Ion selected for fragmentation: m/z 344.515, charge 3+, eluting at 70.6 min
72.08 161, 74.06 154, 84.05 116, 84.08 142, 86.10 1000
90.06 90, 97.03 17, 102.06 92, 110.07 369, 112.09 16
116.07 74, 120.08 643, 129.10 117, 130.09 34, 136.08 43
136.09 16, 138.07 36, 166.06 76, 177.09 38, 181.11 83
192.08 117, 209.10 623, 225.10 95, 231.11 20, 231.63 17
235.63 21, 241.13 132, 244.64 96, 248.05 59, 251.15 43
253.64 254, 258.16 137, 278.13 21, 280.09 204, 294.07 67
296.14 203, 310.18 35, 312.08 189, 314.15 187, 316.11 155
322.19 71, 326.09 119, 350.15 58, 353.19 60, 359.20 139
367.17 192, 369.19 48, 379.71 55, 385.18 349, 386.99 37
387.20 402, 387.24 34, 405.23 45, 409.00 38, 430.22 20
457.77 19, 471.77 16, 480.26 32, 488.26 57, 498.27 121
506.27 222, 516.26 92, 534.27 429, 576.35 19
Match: TREFLAHSA (prob. 99%)
Calculated monoisotopic mass: 1030.5196 Da | Explained intensity: 70% | Bonds covered: 7 of 8 | From protein: THO complex subunit 3 (THOC3, Q96J01) | Residues: 48-56 | Order not shown by the fragments: T1-R2
Interpreted peaks:
a1	74.06
imm E-H2O	84.05
imm L/I	86.10
y1	90.06
imm E	102.06
imm H	110.07
imm R-NH3	112.09
imm F	120.08
y2	177.09
int AH-CO	181.11
int AH	209.10
int HS	225.10
b2-NH3	241.13
b2	258.16
y3-H2O	296.14
y3	314.15
int LAH	322.19
a3	359.20
y4-H2O	367.17
b3-H2O	369.19
y4	385.18
b3	387.20
y5-H2O	480.26
y5	498.27
a4	506.27
b4-H2O	516.26
b4	534.27

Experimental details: Organism of origin: Homo sapiens. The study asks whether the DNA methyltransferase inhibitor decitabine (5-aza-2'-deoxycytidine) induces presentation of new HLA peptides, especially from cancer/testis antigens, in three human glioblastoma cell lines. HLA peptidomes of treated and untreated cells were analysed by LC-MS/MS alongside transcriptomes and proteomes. The data were collected using HCD fragmentation.